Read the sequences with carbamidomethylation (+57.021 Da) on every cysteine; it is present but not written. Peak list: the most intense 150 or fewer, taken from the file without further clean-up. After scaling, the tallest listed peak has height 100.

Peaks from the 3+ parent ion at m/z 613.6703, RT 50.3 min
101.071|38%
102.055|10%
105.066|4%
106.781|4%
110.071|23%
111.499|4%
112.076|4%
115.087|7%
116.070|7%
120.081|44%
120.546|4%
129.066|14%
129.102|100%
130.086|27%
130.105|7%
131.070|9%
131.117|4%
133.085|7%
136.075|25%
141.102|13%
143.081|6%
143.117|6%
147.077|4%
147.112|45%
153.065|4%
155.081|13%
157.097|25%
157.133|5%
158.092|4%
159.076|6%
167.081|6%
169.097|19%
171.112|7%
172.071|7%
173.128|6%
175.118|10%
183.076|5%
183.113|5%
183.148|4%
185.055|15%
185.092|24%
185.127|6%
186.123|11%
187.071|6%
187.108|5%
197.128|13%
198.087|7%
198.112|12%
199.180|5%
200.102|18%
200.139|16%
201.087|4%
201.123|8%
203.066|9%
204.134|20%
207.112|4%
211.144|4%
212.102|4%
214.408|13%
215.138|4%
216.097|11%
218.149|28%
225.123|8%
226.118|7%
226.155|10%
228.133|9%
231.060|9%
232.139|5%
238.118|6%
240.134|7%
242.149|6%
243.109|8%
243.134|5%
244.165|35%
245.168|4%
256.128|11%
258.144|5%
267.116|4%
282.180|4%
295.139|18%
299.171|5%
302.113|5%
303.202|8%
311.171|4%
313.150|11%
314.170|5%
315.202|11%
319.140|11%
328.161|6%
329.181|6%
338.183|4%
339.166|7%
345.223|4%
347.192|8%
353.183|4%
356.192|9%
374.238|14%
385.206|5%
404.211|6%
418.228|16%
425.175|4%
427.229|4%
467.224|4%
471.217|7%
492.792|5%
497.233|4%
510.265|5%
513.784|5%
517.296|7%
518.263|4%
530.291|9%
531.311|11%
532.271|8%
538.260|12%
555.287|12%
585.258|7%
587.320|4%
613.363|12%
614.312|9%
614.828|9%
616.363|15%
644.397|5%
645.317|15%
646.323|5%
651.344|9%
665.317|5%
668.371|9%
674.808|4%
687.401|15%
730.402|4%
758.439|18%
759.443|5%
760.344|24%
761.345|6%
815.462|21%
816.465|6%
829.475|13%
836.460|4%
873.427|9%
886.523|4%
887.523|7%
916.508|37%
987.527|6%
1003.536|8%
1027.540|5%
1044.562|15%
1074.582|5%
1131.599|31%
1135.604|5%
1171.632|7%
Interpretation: GAAQNIIPASTGAAK[+114.0317]AVGK, probability 0.90
Intensity explained: 35%
Bond coverage: 16 of 18
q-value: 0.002
Neutral mass: 1837.989 Da
Peak identities:
* 101.071 = a2
* 129.066 = b2
* 129.102 = y1-H2O
* 130.086 = y1-NH3
* 130.105 = y1-H2O isotope
* 147.112 = y1
* 186.123 = y2-H2O
* 187.108 = y2-NH3
* 200.102 = b3
* 204.134 = y2
* 228.133 = internal AVG
* 238.118 = internal PAS-H2O
* 256.128 = internal PAS
* 282.180 = internal IPA
* 303.202 = y3
* 328.161 = b4
* 356.192 = internal QNI
* 374.238 = y4
* 385.206 = internal AAK[+114.0317]
* 425.175 = b5-NH3
* 427.229 = internal AQNI
* 538.260 = b6-NH3
* 555.287 = b6
* 616.363 = y5
* 651.344 = b7-NH3
* 668.371 = b7
* 687.401 = y6
* 758.439 = y7
* 759.443 = y7 isotope
* 815.462 = y8
* 816.465 = y8 isotope
* 836.460 = b9
* 916.508 = y9
* 1003.536 = y10
* 1074.582 = y11
* 1171.632 = y12

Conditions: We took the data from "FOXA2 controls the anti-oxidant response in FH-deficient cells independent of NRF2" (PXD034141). The material is from Mus musculus. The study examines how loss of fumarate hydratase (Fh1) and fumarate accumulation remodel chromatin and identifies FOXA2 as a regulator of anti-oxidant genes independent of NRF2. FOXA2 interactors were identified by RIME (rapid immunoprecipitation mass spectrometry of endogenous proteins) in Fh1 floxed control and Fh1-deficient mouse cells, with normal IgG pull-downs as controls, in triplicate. Conditions of this sample: strain: Fh1-/- clone 1 cell line; material: cells; genotype: Fh1 knockout; time: 48 hours culture; extract: RIME immunoprecipitation, on-bead tryptic digest. enzyme=trypsin. Measured on Q Exactive HF (HCD).